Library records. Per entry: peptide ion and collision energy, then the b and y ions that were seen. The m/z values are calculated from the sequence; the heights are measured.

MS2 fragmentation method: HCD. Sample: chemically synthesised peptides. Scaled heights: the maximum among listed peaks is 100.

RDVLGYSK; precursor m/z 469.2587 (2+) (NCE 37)
[147.1128,38] = y1 | [234.1448,47] = y2 | [272.1353,16] = b2 |
[371.2037,17] = b3 | [397.2082,3] = y3 | [454.2296,6] = y4 |
[484.2878,14] = b4 | [541.3093,100] = b5 | [567.3137,3] = y5 |
[704.3726,40] = b6 | [791.4046,13] = b7

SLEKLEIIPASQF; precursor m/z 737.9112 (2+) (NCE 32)
[166.0863,10] = y1 | [201.1234,9] = b2 | [294.1448,18] = y2 |
[330.1660,7] = b3 | [381.1768,17] = y3 | [407.2395,1] = b7^2 |
[452.2140,2] = y4 | [458.2609,8] = b4 | [463.7815,2] = b8^2 |
[512.3079,5] = b9^2 | [549.2667,100] = y5 | [571.3450,24] = b5 |
[655.3718,1] = b12^2 | [662.3508,14] = y6 | [700.3876,32] = b6 |
[813.4716,58] = b7 | [926.5557,60] = b8 | [1094.6456,5] = b10 |
[1181.6776,3] = b11

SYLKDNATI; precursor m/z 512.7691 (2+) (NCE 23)
[132.1019,72] = y1 | [233.1496,53] = y2 | [251.1026,60] = b2 |
[364.1867,9] = b3 | [396.6980,11] = b7^2 | [447.2218,47] = b8^2 |
[607.3086,4] = b5 | [661.3515,27] = y6 | [721.3515,4] = b6 |
[774.4356,100] = y7 | [792.3887,92] = b7 | [893.4363,73] = b8

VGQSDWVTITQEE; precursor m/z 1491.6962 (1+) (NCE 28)
[285.1557,16] = b3 | [487.2147,27] = b5 | [506.2093,16] = y4 |
[673.2940,92] = b6 | [720.3410,16] = y6 | [772.3624,100] = b7 |
[819.4094,14] = y7 | [873.4101,49] = b8 | [986.4942,54] = b9 |
[1005.4888,13] = y8 | [1087.5419,19] = b10 | [1215.6005,11] = b11

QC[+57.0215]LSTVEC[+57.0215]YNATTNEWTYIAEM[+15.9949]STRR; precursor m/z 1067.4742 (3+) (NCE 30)
[175.1190,17] = y1 | [289.0965,66] = b2 | [333.6712,3] = y5^2 |
[402.1806,38] = b3 | [433.7111,10] = y7^2 | [489.2126,4] = b4 |
[571.7848,4] = y9^2 | [590.2603,3] = b5 | [622.3086,8] = y10^2 |
[666.3351,6] = y5 | [715.3483,10] = y11^2 | [779.8696,3] = y12^2 |
[836.8911,4] = y13^2 | [887.4149,17] = y14^2 | [937.9387,27] = y15^2 |
[973.4573,27] = y16^2 | [1030.4788,38] = y17^2 | [1112.0104,34] = y18^2 |
[1192.0258,62] = y19^2 | [1256.5470,100] = y20^2 | [1306.0812,45] = y21^2 |
[1356.6051,30] = y22^2 | [1400.1211,52] = y23^2 | [1456.6631,27] = y24^2